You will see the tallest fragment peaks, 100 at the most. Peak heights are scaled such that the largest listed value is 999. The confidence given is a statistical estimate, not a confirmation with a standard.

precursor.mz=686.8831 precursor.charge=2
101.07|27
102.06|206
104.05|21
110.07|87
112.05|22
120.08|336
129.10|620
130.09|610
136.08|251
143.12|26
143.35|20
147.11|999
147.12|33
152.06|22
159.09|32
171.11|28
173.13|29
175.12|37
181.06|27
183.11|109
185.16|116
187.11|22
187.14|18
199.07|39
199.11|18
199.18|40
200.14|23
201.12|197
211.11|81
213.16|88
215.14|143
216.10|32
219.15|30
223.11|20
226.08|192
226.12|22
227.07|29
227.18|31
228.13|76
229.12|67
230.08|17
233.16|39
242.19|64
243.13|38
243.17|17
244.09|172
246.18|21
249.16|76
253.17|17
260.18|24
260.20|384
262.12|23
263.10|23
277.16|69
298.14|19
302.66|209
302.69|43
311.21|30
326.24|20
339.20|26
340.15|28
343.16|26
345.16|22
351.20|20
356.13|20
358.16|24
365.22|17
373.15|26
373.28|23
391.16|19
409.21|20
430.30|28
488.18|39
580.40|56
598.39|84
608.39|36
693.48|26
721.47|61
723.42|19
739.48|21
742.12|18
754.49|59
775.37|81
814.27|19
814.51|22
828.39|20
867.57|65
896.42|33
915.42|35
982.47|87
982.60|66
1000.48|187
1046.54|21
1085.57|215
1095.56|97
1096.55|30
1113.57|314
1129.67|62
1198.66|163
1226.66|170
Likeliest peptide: ENFDLRPAGIIK
Chance of being right: 99%
Calculated monoisotopic mass: 1371.7510 Da
Precursor mass error: +0.4 ppm
Share of listed intensity explained: 70%
Cleavages seen: 9 of 11
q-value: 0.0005
Residues whose order the peaks leave open: E1-N2, P7-A8
Peak annotations: 102.06 (a1), 120.08 (F immonium), 129.10 (y1-H2O), 130.09 (y1-NH3), 143.12 (int(GI-CO)), 147.11 (y1), 171.11 (int(GI)), 199.18 (int(II-CO)), 201.12 (int(DL-CO)), 216.10 (a2), 226.08 (b2-H2O), 226.12 (int(PAG)), 227.07 (b2-NH3), 227.18 (int(II)), 229.12 (int(DL)), 242.19 (y2-H2O), 243.17 (y2-NH3), 244.09 (b2), 260.20 (y2), 262.12 (int(NF)), 263.10 (int(FD)), 339.20 (int(PAGI)), 373.15 (b3-H2O), 373.28 (y3), 391.16 (b3), 430.30 (y4), 488.18 (b4-H2O), 598.39 (y6), 754.49 (y7), 775.37 (b6), 867.57 (y8), 982.47 (b9-H2O), 982.60 (y9), 1000.48 (b9), 1085.57 (a10), 1095.56 (b10-H2O), 1096.55 (b10-NH3), 1113.57 (b10), 1129.67 (y10), 1198.66 (a11), 1226.66 (b11)

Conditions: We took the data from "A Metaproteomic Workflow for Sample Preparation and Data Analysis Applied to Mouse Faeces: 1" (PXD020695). Sample conditions: organism: mouse gut metagenome; material: faeces. Proteolysis was carried out with trypsin. Fragmentation: HCD; instrument: Q Exactive HF.